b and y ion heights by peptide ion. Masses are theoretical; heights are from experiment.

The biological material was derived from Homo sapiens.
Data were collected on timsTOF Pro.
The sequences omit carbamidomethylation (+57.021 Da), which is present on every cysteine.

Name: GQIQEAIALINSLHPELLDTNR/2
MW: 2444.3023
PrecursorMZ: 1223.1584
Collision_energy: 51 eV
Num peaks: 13
299.171 49 b3
390.210 80 y3
505.237 36 y4
556.273 52 b5
618.321 20 y5
627.310 41 b6
740.394 100 b7
811.431 61 b8
924.515 48 b9
957.500 75 y8
1094.559 20 y9
1408.718 16 y12
1488.817 36 b14

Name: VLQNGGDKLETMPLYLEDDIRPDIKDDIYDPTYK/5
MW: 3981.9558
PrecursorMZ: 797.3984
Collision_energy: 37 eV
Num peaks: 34
310.176 7 y2
341.218 7 b3
393.687 7 y6++
411.224 34 y3
450.229 14 y7++
455.261 24 b4
508.277 100 y4
527.780 66 b10++
569.304 22 b6
578.304 29 b11++
623.304 44 y5
629.304 6 y10++
684.331 37 b7
685.846 35 y11++
692.350 18 b13++
743.359 13 y12++
786.367 44 y6
812.426 24 b8
830.424 15 b15++
899.451 7 y7
925.510 41 b9
926.478 34 y15++
983.991 27 y16++
1014.478 13 y8
1041.505 27 y17++
1054.553 14 b10
1106.026 34 y18++
1129.505 18 y9
1155.600 13 b11
1162.568 19 y19++
1244.100 21 y20++
1286.641 34 b12
1300.642 20 y21++
1586.276 7 y26++

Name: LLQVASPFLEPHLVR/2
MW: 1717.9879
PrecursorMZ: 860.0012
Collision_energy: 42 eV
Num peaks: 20
227.175 47 b2
355.234 100 b3
387.271 42 y3
454.302 92 b4
524.330 10 y4
525.340 75 b5
612.372 59 b6
621.383 100 y5
709.424 25 b7
750.426 56 y6
863.510 37 y7
969.577 44 b9
1010.578 32 y8
1098.619 10 b10
1107.631 25 y9
1194.663 36 y10
1195.672 39 b11
1265.700 37 y11
1364.769 9 y12
1492.827 21 y13

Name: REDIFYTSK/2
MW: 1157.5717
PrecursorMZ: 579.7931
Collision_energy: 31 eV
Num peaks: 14
234.145 12 y2
286.151 15 b2
335.193 22 y3
401.178 34 b3
498.256 7 y4
514.262 39 b4
645.324 5 y5
661.330 100 b5
758.408 6 y6
824.394 38 b6
873.435 4 y7
925.441 21 b7
1002.478 5 y8
1012.473 10 b8

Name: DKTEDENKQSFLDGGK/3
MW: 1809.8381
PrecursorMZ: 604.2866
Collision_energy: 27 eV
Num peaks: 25
244.129 28 b2
261.156 42 y3
345.177 40 b3
362.187 38 y7++
376.183 64 y4
474.219 62 b4
480.717 52 b8++
489.267 35 y5
490.264 18 y9++
544.746 56 b9++
547.285 21 y10++
588.262 36 b10++
589.246 10 b5
611.807 100 y11++
636.335 55 y6
661.797 43 b11++
723.367 39 y7
733.842 45 y13++
775.852 38 b13++
784.365 57 y14++
832.332 32 b7
848.413 57 y15++
851.426 39 y8
979.521 8 y9
1093.564 8 y10